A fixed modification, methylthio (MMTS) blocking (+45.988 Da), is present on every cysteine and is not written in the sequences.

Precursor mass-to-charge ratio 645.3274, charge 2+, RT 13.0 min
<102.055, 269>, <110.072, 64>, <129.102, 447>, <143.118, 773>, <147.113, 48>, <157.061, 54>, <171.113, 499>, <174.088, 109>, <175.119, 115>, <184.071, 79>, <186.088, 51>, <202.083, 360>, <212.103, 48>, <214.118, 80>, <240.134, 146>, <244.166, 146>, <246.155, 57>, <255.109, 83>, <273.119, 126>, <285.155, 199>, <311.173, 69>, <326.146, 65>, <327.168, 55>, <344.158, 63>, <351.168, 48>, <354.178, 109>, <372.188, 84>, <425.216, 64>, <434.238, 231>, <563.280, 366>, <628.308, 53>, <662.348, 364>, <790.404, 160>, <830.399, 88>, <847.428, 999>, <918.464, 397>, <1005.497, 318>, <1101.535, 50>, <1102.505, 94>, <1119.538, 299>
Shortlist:
1) AVNSAGQVESTAR (99%)
Modifications: none | Chemical formula: C51H88N18O21 | Theoretical neutral mass: 1288.6371 Da | Precursor error: +2.4 ppm | Bond coverage: 10 of 12 | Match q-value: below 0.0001 | Precursor neutral mass: 1288.640 Da
Peak annotations:
- imm. E, 102.055
- a2, 143.118
- b2, 171.113
- internal NS-CO, 174.088
- y1, 175.119
- internal NS-H2O, 184.071
- internal GQ, 186.088
- internal NS, 202.083
- internal VN, 214.118
- y2, 246.155
- internal NSA-H2O, 255.109
- internal NSA, 273.119
- b3, 285.155
- internal SAGQ, 344.158
- b4-H2O, 354.178
- b4, 372.188
- b5-H2O, 425.216
- y4, 434.238
- y5, 563.280
- b7, 628.308
- y6, 662.348
- y7, 790.404
- y8-NH3, 830.399
- y8, 847.428
- y9, 918.464
- y10, 1005.497
- y11-H2O, 1101.535
- y11-NH3, 1102.505
- y11, 1119.538

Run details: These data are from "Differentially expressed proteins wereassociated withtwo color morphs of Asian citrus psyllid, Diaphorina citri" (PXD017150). Organism(s): Diaphorina citri. Enzymatic digestion was performed using trypsin. Mass spectrometer: Q Exactive.